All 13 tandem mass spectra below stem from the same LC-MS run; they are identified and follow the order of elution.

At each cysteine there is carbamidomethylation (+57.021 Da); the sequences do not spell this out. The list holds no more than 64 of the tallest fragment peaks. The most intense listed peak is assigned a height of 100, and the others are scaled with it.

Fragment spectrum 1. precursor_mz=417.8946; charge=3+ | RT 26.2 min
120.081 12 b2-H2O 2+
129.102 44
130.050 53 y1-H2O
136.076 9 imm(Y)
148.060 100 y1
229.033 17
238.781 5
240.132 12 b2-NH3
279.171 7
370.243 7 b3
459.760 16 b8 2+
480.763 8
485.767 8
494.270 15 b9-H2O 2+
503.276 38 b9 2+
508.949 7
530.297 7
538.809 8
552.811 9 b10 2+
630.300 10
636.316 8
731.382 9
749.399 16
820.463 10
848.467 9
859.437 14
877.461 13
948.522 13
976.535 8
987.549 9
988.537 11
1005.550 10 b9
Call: KQLASRYASVE (probable)
PTMs: none
Calculated mass: 1250.6619 Da
Cleavages seen: 4 of 10
Protein: Growth arrest-specific protein 7 (GAS7, O60861)
Stretches of unproven order: K1-L3, A4-A8

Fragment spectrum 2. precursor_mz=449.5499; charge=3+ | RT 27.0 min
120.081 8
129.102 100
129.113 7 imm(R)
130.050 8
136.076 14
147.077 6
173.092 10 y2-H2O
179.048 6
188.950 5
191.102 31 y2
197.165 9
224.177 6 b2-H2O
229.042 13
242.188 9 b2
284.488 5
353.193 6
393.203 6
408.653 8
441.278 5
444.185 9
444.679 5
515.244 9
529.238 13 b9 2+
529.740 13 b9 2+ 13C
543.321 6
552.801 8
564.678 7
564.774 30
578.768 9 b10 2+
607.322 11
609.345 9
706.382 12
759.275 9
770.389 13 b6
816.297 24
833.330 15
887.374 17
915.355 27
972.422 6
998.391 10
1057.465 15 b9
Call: KLPCRDDDGVTA (probable)
PTMs: only the fixed ones
Calculated mass: 1345.6296 Da
Cleavages seen: 4 of 11
Protein: ARF GTPase-activating protein GIT1 (GIT1, Q9Y2X7)
Stretches of unproven order: K1-L2, P3-D6, D7-G9, T11-A12

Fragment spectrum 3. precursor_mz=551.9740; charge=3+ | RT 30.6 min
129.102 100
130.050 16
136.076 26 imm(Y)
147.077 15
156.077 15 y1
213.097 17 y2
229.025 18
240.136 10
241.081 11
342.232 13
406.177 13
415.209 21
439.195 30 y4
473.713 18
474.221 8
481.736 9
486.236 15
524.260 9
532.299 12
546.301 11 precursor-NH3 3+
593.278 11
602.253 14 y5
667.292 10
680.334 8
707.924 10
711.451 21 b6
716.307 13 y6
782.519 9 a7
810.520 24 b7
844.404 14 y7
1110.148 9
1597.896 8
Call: KRIEAIVKNYPEGH (secure)
PTMs: none
Calculated mass: 1652.8998 Da
Cleavages seen: 7 of 13
Protein: NADH dehydrogenase [ubiquinone] flavoprotein 2, mitochondrial (NDUFV2, P19404)
Stretches of unproven order: K1-I6, P11-E12

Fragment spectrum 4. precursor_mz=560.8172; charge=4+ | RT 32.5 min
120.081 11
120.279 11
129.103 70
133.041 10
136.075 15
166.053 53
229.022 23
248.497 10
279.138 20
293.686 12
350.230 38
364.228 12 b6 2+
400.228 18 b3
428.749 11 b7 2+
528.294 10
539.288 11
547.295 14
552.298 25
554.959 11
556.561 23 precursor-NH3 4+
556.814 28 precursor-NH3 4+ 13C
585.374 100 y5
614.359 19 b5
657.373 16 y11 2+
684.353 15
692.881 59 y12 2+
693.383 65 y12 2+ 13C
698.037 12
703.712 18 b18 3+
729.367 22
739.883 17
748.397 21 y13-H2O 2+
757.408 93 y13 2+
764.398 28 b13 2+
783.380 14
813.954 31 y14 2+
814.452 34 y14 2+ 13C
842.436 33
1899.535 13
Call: KRDITLEASRENNKPRTVL (probable)
PTMs: none
Calculated mass: 2239.2397 Da
Cleavages seen: 8 of 18
Protein: Serine/threonine-protein phosphatase 2A 55 kDa regulatory subunit B alpha isoform (PPP2R2A, P63151)
Stretches of unproven order: K1-D3, I4-T5, S9-N13, P15-V18

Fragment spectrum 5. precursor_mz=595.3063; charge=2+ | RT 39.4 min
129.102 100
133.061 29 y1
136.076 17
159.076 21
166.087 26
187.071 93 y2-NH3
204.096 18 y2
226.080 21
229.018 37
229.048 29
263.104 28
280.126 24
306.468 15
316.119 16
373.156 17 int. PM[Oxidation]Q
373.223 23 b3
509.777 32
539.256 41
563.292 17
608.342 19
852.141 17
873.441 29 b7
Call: KLMPM[Oxidation]QQIAN (probable) / KLM[Oxidation]PMQQIAN (outside chance)
The fragments leave the site open.
PTMs: oxidation on M5
Calculated mass: 1188.5995 Da
Cleavages seen: 4 of 9
Protein: Succinyl-CoA:3-ketoacid coenzyme A transferase 1, mitochondrial (OXCT1, P55809)
Stretches of unproven order: K1-M3, P4-Q7

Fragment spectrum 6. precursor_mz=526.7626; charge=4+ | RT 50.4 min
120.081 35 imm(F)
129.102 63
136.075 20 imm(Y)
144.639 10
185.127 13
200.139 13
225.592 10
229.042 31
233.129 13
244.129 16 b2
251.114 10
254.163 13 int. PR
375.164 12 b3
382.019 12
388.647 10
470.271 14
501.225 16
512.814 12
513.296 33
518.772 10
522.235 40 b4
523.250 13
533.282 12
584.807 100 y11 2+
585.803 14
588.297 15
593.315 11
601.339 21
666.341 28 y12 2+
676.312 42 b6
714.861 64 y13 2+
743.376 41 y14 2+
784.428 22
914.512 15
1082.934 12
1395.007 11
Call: KDMFPGPYPRTPEERAAAA (probable)
PTMs: none
Calculated mass: 2103.0208 Da
Cleavages seen: 7 of 18
Protein: NADH dehydrogenase [ubiquinone] 1 beta subcomplex subunit 8, mitochondrial (NDUFB8, O95169)
Stretches of unproven order: K1-D2, P9-A19

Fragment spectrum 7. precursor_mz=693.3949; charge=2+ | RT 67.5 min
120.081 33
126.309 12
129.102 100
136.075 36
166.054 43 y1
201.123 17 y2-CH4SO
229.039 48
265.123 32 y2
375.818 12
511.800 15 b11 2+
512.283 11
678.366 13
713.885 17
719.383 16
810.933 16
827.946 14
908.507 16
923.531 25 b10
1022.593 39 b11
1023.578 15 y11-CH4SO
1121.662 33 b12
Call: KLGPALATGNVVVM[Oxidation] (probable)
PTMs: oxidation on M14
Calculated mass: 1384.7748 Da
Cleavages seen: 4 of 13
Protein: Aldehyde dehydrogenase, mitochondrial (ALDH2, P05091)
Stretches of unproven order: K1-N10

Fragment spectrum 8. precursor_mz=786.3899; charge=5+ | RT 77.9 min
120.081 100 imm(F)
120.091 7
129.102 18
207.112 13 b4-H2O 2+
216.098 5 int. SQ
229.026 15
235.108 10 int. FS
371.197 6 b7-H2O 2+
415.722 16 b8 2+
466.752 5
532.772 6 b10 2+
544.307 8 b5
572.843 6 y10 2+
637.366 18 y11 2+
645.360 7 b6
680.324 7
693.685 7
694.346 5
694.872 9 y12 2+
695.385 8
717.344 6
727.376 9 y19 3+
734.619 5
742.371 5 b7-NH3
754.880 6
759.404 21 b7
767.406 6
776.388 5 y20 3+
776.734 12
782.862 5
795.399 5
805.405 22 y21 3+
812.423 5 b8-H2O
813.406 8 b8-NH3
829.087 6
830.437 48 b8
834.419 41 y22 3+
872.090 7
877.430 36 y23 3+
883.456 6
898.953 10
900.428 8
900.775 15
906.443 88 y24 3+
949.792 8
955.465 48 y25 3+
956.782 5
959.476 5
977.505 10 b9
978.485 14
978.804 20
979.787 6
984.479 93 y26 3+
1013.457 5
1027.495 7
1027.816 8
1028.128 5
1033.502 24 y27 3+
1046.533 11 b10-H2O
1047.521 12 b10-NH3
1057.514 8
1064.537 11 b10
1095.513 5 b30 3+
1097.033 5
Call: KSQSLTNAFSFSESSFFRSSANEDEAKAETIRSLR (probable)
PTMs: none
Calculated mass: 3926.9035 Da
Cleavages seen: 16 of 34
Protein: Synapsin-2 (SYN2, Q92777)
Stretches of unproven order: K1-L5, F17-E23, A26-T30, I31-R35

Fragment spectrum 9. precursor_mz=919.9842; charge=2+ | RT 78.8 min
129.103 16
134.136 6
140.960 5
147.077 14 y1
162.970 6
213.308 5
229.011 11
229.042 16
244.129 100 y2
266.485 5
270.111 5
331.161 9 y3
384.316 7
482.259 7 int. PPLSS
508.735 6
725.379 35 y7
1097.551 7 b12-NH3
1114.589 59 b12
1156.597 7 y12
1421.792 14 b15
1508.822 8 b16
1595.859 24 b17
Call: KPTTPTGLGGGFPPLSSPQ (probable)
PTMs: none
Calculated mass: 1837.9574 Da
Cleavages seen: 6 of 18
Protein: Auxilin (DNAJC6, O75061)
Stretches of unproven order: K1-G7, L8-F12, P13-L15

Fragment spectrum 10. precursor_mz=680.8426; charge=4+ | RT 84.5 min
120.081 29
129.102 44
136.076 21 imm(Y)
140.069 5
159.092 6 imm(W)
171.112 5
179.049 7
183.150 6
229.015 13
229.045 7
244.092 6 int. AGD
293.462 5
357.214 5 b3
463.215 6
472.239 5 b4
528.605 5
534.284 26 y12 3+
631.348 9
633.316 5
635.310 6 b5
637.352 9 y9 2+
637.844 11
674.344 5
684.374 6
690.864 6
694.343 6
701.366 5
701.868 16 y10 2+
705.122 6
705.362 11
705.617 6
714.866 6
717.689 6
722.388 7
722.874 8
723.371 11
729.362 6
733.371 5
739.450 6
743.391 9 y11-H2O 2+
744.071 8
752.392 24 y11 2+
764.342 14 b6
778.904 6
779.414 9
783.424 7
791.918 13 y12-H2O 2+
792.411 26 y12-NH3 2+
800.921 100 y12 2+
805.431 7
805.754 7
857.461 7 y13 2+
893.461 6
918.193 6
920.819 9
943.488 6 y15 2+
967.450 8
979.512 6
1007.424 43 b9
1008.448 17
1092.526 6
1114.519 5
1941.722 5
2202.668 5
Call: KEVDYEAGDIPTEWEAWIRRTR (probable)
PTMs: none
Calculated mass: 2719.3354 Da
Cleavages seen: 10 of 21
Protein: NADH dehydrogenase [ubiquinone] 1 alpha subcomplex assembly factor 2 (NDUFAF2, Q8N183)
Stretches of unproven order: K1-V3, G8-D9, W14-R22

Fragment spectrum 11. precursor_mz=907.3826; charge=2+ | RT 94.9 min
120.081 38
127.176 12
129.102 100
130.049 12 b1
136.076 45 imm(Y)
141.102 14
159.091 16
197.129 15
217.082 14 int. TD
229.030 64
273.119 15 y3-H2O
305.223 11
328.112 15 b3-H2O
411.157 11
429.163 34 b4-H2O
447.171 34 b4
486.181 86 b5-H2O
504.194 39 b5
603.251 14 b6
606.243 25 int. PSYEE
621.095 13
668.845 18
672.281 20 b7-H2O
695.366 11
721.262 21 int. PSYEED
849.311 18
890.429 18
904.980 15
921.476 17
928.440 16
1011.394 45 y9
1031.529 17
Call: [Acetyl]-STDTGVSLPSYEEDQGS (probable)
PTMs: acetylation on the N-terminus
Calculated mass: 1812.7537 Da
Cleavages seen: 5 of 16
Protein: HIG1 domain family member 1A, mitochondrial (HIGD1A, Q9Y241)
Stretches of unproven order: T2-T4, S7-L8, P9-S17

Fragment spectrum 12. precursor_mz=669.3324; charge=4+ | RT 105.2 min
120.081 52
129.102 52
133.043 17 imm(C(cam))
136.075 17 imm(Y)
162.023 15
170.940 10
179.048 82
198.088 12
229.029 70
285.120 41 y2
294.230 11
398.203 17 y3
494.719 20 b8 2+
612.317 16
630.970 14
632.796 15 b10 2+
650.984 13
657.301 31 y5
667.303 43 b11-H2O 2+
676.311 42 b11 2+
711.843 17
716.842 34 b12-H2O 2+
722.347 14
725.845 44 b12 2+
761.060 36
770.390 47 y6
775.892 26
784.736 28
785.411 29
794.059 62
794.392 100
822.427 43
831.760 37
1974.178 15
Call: KRMPCAEDYLSVVLNQLCVLHE (probable)
PTMs: only the fixed ones
Calculated mass: 2673.3077 Da
Cleavages seen: 8 of 21
Protein: Albumin (ALB, P02768)
Stretches of unproven order: K1-D8, Y9-L10, V13-Q16, C18-V19, H21-E22

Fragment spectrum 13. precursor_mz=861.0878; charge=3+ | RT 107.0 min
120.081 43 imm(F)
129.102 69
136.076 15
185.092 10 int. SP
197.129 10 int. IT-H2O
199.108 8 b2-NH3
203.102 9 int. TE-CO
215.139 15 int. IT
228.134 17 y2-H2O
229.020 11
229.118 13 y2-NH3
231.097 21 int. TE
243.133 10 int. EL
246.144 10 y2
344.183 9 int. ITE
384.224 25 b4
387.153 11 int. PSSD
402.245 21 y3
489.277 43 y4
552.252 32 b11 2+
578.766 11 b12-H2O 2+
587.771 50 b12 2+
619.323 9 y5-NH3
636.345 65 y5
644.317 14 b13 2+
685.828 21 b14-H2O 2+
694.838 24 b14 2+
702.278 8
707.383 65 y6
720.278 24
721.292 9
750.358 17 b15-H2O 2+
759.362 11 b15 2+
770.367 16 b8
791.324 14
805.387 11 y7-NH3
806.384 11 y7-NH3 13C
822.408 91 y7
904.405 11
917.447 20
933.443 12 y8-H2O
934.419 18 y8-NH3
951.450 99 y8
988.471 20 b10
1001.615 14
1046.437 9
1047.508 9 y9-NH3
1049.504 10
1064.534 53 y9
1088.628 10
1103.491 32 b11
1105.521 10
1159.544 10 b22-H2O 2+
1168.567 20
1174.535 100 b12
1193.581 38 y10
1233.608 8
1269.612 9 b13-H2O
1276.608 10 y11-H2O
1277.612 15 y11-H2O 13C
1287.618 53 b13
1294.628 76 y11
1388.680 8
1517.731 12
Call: KSPAPSSDFADAITELEDAFSRQV (secure)
PTMs: none
Calculated mass: 2580.2344 Da
Cleavages seen: 15 of 23
Protein: IQ motif and SEC7 domain-containing protein 1 (IQSEC1, Q6DN90)
Stretches of unproven order: K1-A4, P5-D8, F9-A10, Q23-V24

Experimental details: This sample is of Homo sapiens origin. Sample conditions: material: frontal cortex; clinical group: Alzheimer's disease. The digest was prepared with Lys-N. Mass spectrometer: Orbitrap Eclipse. Fragmentation method: HCD.